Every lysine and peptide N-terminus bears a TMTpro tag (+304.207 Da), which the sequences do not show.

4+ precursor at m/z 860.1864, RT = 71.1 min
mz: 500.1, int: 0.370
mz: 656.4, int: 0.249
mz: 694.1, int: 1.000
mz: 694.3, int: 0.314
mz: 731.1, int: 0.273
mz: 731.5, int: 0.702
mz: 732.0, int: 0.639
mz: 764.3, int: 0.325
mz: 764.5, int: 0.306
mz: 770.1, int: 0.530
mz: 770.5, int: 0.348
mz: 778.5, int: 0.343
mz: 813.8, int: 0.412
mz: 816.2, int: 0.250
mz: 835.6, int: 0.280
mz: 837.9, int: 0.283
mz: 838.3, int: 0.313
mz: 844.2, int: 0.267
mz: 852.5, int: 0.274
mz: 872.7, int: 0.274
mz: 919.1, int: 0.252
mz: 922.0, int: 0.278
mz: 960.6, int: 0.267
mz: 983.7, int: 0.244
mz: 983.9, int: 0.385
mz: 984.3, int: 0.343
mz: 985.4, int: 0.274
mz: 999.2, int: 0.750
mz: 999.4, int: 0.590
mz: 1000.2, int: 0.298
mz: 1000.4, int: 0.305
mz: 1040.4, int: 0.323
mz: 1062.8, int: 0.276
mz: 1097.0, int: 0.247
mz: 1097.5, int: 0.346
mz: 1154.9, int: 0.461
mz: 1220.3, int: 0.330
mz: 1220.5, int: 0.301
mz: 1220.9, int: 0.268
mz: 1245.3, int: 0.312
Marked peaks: [(999.2, "y8"), (1245.3, "y10"), (1220.5, "y20^2+"), (764.3, "b8^2+"), (837.9, "b9^2+"), (983.9, "b11^2+"), (1040.4, "b12^2+"), (1097.5, "b13^2+"), (1154.9, "b14^2+"), (500.1, "y8^2+ or b3^2+")]
Peptide: FNKDQQSAFYEILN(+0.98)MPNLNEEQR (prob. 0.80)
Measured neutral mass: 3436.716 Da

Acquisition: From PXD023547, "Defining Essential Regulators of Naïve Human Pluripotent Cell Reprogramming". Taxon: Homo sapiens. Sample conditions: material: pluripotent stem cell chromatin; extract: anti-PCGF3+5 chromatin immunoprecipitation (RIME). The sample was digested using trypsin. Instrument used: Orbitrap Fusion Lumos. Fragmentation used: CID. Fragment m/z values are accurate only to about 0.5.